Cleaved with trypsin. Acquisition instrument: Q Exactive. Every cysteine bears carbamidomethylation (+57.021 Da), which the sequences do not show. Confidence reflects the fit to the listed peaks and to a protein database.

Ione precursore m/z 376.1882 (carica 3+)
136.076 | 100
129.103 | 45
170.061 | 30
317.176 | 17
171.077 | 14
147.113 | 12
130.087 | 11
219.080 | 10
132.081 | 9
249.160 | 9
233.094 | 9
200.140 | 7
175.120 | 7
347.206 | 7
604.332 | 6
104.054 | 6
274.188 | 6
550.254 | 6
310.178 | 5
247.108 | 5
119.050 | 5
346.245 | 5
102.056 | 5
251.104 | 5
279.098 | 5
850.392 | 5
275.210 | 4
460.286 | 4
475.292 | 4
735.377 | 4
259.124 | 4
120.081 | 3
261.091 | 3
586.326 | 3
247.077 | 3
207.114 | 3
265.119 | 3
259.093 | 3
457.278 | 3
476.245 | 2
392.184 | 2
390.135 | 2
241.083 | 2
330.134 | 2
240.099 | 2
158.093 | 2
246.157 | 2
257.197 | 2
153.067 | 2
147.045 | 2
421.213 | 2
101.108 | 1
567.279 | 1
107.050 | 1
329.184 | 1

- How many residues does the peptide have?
  9 amino acid residues.

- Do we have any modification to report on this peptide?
  No.

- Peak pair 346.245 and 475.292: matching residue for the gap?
  Gap 129.047: glutamate (E), residue mass 129.043.

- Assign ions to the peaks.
  147.113: y1 | 275.210: y2 | 346.245: y3 | 475.292: y4 | 604.332: y5 | 735.377: y6 | 850.392: y7 | 392.184: b3 | 129.103: y1-H2O | 130.087: y1-NH3 | 257.197: y2-H2O | 457.278: y4-H2O | 586.326: y5-H2O | 249.160: a2 | 200.140: internal AK | 219.080: internal DM-CO | 241.083: internal EE-H2O | 247.077: internal DM | 251.104: internal YD-CO | 259.093: internal EE | 261.091: internal ME | 279.098: internal YD | 329.184: internal EAK | 330.134: internal EEA | 390.135: internal MEE | 101.108: Imm-K | 102.056: Imm-E | 104.054: Imm-M | 136.076: Imm-Y

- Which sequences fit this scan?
  LYDMEEAKK (confidence 99%)

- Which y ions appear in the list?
  y1, y2, y3, y4, y5, y6 and y7.